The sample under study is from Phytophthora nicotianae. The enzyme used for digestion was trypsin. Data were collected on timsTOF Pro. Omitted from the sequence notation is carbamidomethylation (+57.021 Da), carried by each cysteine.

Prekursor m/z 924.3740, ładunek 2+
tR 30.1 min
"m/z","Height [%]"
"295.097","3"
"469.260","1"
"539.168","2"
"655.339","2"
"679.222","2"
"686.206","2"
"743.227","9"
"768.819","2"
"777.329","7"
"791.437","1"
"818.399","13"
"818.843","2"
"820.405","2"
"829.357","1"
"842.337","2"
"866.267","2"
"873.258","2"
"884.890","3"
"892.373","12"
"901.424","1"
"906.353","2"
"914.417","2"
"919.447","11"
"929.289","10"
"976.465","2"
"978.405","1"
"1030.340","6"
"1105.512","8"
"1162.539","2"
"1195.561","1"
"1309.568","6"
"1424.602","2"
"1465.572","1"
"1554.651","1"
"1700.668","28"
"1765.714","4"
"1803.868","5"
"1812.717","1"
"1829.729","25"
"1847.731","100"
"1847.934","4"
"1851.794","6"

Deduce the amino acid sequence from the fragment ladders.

The precursor appears at m/z 924.3740 with charge 2+; its neutral mass is 1846.733 Da.

y ladder from the C-terminus, baseline water + proton = 19.018:
y2 295.097: +276.079 = a gap (could be E + M(+15.99), in either order)
y4 539.168: +244.071 = a gap (could be D + E, or M(+15.99) + P, in either order)
y5 686.206: +147.038 = M(+15.99)
y6 743.227: +57.021 = G
y(n) 929.289: +186.062 = a gap (could be W, or A + D, or E + G, in either order)
y(n) 1030.340: +101.051 = T
Spacing between the final y ion and MH+: 817.40 = an unread stretch

Reading from the N-terminal end, the b series starts at a proton (1.007):
b(n) 469.260: +468.253 = an unread stretch
b(n) 655.339: +186.079 = W
b(n) 818.399: +163.060 = Y
b(n) 919.447: +101.048 = T
b(n) 976.465: +57.018 = G
b(n) 1105.512: +129.047 = E
b(n) 1162.539: +57.027 = G
b(n) 1309.568: +147.029 = M(+15.99)
b(n) 1424.602: +115.034 = D
b(n) 1700.668: +276.066 = a gap (could be E + M(+15.99), in either order)
The last b ion falls 129.06 short of MH+ minus water, which corresponds to E

From b 1424.602, y 295.097 and the neutral mass: 129.05 = E
From b 1700.668, y 295.097 and the neutral mass: 147.02 = M(+15.99)

These steps get as far as <gap 468.253>WYTGEGM(+15.99)DEM(+15.99)E, leaving the gaps open.

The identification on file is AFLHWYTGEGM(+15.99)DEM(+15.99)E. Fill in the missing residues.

The gap of 468.253 is AFLH, calculated 468.249.
Whole peptide: calculated 1846.718 Da, measured 1846.733.

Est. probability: 99%
Matched peaks: 1847.731 (p); 1700.668 (b14); 818.399 (b6); 892.373 (p-CH4SO^2); 919.447 (b7); 929.289 (y8); 743.227 (y6); 1105.512 (b9); 777.329 (b13^2); 1030.340 (y9); 1309.568 (b11); 295.097 (y2); 976.465 (b8); 1162.539 (b10); 539.168 (y4); 686.206 (y5); 655.339 (b5); 1424.602 (b12); 901.424 (b7-H2O); 469.260 (b4)